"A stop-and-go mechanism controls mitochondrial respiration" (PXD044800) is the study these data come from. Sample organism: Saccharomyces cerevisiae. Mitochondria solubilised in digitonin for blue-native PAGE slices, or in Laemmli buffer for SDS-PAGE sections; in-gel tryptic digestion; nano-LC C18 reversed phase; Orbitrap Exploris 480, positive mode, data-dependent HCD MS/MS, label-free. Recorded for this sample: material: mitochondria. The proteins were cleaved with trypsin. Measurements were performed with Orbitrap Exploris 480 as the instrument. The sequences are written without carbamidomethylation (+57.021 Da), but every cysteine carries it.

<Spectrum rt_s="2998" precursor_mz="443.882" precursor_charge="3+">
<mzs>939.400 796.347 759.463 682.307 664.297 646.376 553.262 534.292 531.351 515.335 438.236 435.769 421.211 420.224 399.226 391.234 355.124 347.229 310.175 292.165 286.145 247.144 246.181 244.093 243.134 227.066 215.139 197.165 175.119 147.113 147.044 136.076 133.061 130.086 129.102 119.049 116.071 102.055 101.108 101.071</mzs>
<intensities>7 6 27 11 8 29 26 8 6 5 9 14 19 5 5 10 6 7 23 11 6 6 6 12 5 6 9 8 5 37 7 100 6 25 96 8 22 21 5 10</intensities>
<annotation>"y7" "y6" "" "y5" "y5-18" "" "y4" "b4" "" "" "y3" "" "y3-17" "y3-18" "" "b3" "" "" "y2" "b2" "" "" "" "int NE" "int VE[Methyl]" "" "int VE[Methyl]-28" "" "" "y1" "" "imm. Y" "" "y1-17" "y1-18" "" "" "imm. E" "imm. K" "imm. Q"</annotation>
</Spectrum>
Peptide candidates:
1. YKVE[Methyl]NEDQYK (strong)
Formula: C59H88N14O21 | Monoisotopic mass: 1328.6248 Da | Intensity explained: 72% | Backbone bonds with an ion: 8 of 9 | Protein: Cytochrome c oxidase subunit 6, mitochondrial (COX6, P00427) | Species: Saccharomyces cerevisiae | Precursor neutral mass: 1328.624 Da | Stretches of unproven order: Y1-K2